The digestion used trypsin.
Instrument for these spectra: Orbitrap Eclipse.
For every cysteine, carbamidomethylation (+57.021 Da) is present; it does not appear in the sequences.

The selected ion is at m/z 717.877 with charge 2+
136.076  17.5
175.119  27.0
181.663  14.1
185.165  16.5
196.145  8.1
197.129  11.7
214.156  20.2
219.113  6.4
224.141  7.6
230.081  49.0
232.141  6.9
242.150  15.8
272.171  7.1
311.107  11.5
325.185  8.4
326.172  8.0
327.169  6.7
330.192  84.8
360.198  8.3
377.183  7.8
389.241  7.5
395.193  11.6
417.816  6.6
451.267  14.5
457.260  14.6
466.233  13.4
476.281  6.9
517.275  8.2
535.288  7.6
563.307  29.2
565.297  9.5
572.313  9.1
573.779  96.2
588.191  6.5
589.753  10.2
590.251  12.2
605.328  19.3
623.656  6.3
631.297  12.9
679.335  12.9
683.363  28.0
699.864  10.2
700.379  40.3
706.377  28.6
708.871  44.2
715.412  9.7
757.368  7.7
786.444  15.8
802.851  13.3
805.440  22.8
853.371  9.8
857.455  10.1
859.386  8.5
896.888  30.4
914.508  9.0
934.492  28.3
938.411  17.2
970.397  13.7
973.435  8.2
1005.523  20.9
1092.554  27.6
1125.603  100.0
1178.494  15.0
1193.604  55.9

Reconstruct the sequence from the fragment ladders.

The 2+ precursor ion, m/z 717.877, has neutral mass 1433.739 Da.

y series, reading in from the C-terminus, initial value water plus a proton (19.018):
y1 175.119: +156.101 = R
y? 476.281: +301.162 = residues left unassigned
y? 605.328: +129.047 = E
y? 706.377: +101.049 = T
y? 805.440: +99.063 = V
y? 934.492: +129.052 = E
y? 1005.523: +71.031 = A
y? 1092.554: +87.031 = S
y? 1193.604: +101.050 = T
Interval from the last y ion to the full peptide (MH+): 241.14 = possibly L/I + Q

From these steps alone: [gap 241.14]TSAEVTE[gap 301.162]R.

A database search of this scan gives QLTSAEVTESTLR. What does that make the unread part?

- QL: calculated 241.143, observed 241.14
- STL: calculated 301.164, observed 301.162
Peptide mass: 1433.736 Da (calculated).

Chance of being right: 99%
Fragment ions:
y1: 175.119
a2: 214.156
b2-H2O: 224.141
b2: 242.150
b3-H2O: 325.185
b3-NH3: 326.172
y4: 476.281
y5: 605.328
y6: 706.377
precursor-H2O^2: 708.871
y7: 805.440
y8: 934.492
y9: 1005.523
y10: 1092.554
y11: 1193.604
Probable second peptide in the scan: YM[Oxidation]PNGAAAAVGLER (2+), giving b2 311.107, y7 715.412, y8 786.444, y10 914.508, y12 1125.603